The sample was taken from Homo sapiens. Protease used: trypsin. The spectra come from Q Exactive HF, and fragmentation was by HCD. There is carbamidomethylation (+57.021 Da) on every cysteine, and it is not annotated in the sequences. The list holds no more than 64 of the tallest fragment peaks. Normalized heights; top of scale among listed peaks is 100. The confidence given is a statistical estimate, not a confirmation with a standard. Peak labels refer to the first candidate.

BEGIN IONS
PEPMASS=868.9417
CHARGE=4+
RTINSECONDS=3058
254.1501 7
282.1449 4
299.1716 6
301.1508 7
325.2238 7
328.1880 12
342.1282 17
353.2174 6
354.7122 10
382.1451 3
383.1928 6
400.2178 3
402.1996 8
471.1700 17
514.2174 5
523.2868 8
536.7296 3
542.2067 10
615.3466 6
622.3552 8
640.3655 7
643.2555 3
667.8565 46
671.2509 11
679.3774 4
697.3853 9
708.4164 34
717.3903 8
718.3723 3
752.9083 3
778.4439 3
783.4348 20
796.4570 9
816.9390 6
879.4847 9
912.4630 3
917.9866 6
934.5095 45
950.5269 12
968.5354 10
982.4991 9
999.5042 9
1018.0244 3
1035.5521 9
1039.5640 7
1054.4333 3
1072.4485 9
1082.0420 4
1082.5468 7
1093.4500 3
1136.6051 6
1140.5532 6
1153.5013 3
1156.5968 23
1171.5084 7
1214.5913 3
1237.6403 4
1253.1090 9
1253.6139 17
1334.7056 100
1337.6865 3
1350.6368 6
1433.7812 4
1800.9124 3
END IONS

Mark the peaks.
254.1501	b3
299.1716	internal QAV
301.1508	internal TQA
325.2238	a4
342.1282	internal PED
353.2174	b4
354.7122	y6++
400.2178	internal TQAV
402.1996	internal TTQA
471.1700	internal PEDE
523.2868	b6-H2O
542.2067	internal PEDEA
622.3552	b7-H2O
640.3655	b7
667.8565	y12++
671.2509	internal PEDEAE
679.3774	b8-H2O
697.3853	b8
708.4164	y6
717.3903	y13++
752.9083	y14++
778.4439	b9-H2O
796.4570	b9
816.9390	y15++
879.4847	b10-H2O
917.9866	y17++
934.5095	y8
950.5269	b11-H2O
968.5354	b11
982.4991	y18++
1018.0244	y19++
1035.5521	y9
1082.5468	y20++
1136.6051	y10
1253.1090	y23++
1253.6139	y23++ isotope
1334.7056	y12
1433.7812	y13

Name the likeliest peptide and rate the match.
VGPVSTVGVTAPEDEAETTQAVPTTTPEPPNKPR
Probability correct: 99%
Another precursor seems to contribute: DVLLPHKPYPEVSQSEPAPLETR [z=3] - b3 328.1880, y5 615.3466, y7 783.4348, y9 999.5042